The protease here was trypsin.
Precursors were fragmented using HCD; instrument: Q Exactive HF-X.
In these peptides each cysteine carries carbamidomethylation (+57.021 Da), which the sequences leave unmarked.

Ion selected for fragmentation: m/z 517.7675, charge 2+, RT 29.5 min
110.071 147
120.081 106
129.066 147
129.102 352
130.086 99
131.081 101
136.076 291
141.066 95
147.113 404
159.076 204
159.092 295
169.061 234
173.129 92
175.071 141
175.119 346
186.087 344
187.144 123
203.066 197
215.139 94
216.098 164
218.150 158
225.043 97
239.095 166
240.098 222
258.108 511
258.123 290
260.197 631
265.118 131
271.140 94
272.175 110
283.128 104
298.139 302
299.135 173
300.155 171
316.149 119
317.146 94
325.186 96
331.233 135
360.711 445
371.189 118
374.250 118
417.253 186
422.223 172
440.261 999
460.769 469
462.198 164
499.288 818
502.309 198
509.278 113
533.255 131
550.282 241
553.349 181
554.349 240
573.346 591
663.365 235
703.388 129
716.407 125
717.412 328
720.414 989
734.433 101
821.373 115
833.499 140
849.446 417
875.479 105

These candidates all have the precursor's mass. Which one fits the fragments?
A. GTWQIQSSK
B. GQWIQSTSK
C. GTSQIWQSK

Option B, GQWIQSTSK.

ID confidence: very high
Peaks accounted for: y1-H2O+ = 129.102, y1-NH3+ = 130.086, y1+ = 147.113, Imm-W = 159.092, b2-NH3+ = 169.061, b2+ = 186.087, y4+ = 422.223, y5-NH3+ = 533.255, y5+ = 550.282, y6+ = 663.365, y7+ = 849.446
Likely interfering peptide: TGGTYIPPAR, 2+, precursor 516.78. Ions: b2+ = 159.076, y1+ = 175.119, b3+ = 216.098, b4+ = 317.146, y4+ = 440.261, y5+ = 553.349, y6+ = 716.407